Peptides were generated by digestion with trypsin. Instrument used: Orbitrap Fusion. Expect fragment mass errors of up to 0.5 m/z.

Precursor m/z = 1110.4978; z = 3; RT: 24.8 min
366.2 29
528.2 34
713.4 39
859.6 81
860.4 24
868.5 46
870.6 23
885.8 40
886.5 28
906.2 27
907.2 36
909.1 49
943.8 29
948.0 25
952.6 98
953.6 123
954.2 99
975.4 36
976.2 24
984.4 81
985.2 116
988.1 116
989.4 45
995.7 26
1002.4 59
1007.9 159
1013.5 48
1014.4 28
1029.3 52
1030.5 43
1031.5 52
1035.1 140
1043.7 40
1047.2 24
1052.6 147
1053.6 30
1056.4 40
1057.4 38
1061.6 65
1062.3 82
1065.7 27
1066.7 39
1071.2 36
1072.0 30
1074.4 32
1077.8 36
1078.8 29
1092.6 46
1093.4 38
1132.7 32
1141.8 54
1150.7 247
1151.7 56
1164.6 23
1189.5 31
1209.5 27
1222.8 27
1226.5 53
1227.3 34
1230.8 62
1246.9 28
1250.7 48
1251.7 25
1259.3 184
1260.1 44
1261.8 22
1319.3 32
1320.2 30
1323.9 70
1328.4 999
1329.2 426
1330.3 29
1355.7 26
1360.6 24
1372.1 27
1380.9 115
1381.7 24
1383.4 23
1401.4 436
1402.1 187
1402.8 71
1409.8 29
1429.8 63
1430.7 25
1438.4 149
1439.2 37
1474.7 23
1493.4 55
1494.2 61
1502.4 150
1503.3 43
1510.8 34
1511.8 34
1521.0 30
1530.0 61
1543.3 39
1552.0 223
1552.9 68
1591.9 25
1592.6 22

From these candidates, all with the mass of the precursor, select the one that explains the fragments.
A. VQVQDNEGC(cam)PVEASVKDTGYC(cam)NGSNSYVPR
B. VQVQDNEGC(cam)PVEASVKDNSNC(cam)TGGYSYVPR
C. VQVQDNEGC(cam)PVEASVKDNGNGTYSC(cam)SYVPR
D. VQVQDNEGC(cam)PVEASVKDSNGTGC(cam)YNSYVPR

Answer: C

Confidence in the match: secure, 99%
Peak assignments: 1150.7 y21++, 1552.0 y28++, 1259.3 y23++, 1502.4 y27++, 1438.4 y26++, 1052.6 y19++, 1035.1 y28+++, 985.2 b18++, 988.1 y18++, 1380.9 y25++, 952.6 y17++, 1062.3 b20-H2O++, 859.6 y15++, 1226.5 b11, 1031.5 y8, 909.1 y16++, 868.5 y7, 1227.3 b11 M+1, 1189.5 y10, 1360.6 y12, 1474.7 y13